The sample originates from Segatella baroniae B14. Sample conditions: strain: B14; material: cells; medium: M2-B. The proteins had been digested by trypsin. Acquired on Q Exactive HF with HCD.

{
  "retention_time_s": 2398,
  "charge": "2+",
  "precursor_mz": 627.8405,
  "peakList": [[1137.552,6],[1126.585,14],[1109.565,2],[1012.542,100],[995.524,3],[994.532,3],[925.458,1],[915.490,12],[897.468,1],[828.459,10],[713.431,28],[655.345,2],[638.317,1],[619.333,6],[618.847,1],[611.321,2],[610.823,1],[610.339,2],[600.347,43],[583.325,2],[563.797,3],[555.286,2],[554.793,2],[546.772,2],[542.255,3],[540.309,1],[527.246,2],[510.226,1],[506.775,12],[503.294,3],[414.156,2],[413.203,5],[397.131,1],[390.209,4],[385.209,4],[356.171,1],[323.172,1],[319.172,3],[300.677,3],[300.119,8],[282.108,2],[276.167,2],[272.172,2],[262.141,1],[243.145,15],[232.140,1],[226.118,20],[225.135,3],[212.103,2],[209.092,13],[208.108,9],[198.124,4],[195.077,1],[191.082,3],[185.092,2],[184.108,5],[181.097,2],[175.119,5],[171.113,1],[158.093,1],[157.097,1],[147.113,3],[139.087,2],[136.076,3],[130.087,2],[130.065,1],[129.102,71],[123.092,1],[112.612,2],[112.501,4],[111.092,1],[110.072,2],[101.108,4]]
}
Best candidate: KNPSDLPLASGR
Probability correct: 99%
PTMs: none | Formula: C53H91N17O18 | Explained intensity: 68% | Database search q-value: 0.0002 | Source protein: Prolyl oligopeptidase family protein (PBR_2222, D8DWZ4) | Order taken from the database: none
Peaks accounted for:
- y1, 175.119
- y2, 232.140
- y3, 319.172
- y4, 390.209
- y5, 503.294
- y6, 600.347
- y6(2+), 300.677
- y7, 713.431
- y8, 828.459
- y9, 915.490
- y10, 1012.542
- y10(2+), 506.775
- y11, 1126.585
- y11(2+), 563.797
- b2, 243.145
- b5, 542.255
- b6, 655.345
- y1-17, 158.093
- y6-17, 583.325
- y10-18, 994.532
- y10-17, 995.524
- y11-17, 1109.565
- y11-18(2+), 554.793
- y11-17(2+), 555.286
- b2-18, 225.135
- b2-17, 226.118
- b3-17, 323.172
- b6-17, 638.317
- a1, 101.108
- prec-17(2+), 619.333
- int. PS-28, 157.097
- int. NP-28, 184.108
- int. PS, 185.092
- int. NP, 212.103
- int. PSD-18, 282.108
- int. PSD, 300.119
- int. PSDL, 413.203